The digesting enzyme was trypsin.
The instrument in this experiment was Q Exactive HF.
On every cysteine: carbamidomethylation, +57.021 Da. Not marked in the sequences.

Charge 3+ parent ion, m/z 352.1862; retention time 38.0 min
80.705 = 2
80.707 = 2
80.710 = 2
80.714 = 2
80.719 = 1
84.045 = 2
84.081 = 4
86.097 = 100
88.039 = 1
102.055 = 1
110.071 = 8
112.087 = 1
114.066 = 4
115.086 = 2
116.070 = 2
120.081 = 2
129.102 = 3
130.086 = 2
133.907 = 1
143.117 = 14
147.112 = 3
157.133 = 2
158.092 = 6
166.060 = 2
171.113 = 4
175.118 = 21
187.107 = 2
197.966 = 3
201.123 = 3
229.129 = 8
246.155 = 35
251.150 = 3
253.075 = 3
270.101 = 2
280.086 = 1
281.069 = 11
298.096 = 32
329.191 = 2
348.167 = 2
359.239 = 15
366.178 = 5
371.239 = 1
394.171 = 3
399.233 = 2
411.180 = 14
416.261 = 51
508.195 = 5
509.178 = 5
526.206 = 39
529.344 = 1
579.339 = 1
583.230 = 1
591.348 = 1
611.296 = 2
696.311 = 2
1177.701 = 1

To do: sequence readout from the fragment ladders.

From precursor m/z 352.1862 and charge 3+, the neutral mass comes to 1053.537 Da.

y ions read from the C-terminal end; the starting point is water plus a proton (19.018):
y1 175.118: +156.100 = R
y2 246.155: +71.037 = A
y3 359.239: +113.084 = L/I
y4 416.261: +57.022 = G
y5 529.344: +113.083 = L/I
Remainder from the last y ion to MH+: 525.20 = residues left unassigned

b ions, from the N-terminus, starting at a proton (1.007):
b2 298.096: +297.089 = a mass that would fit C(+57.02) + H
b3 411.180: +113.084 = L/I
b4 526.206: +115.026 = D
b6 696.311: +170.105 = a mass that would fit A + V, or G + L/I
From the last b ion to the whole peptide (MH+, less water): 340.22 = residues left unassigned

So far the sequence reads <gap 297.089>LDLGLAR, with masses in place of the unread parts. L is written for L/I.

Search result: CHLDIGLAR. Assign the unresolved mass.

C(cam)H weighs 297.090, for the gap of 297.089.
Whole peptide: calculated 1053.539 Da, measured 1053.537.

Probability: 0.99
Peaks accounted for:
ion	m/z
imm L/I	86.097
imm D	88.039
imm H	110.071
imm R-NH3	112.087
internal IG-CO	143.117
y(1)-NH3	158.092
internal IG	171.113
y(1)	175.118
y(2)-NH3	229.129
y(2)	246.155
internal HL	251.150
a(2)	270.101
b(2)-H2O	280.086
b(2)	298.096
y(3)	359.239
internal HLD	366.178
y(4)-NH3	399.233
b(3)	411.180
y(4)	416.261
b(4)-H2O	508.195
b(4)	526.206
y(5)	529.344
b(6)	696.311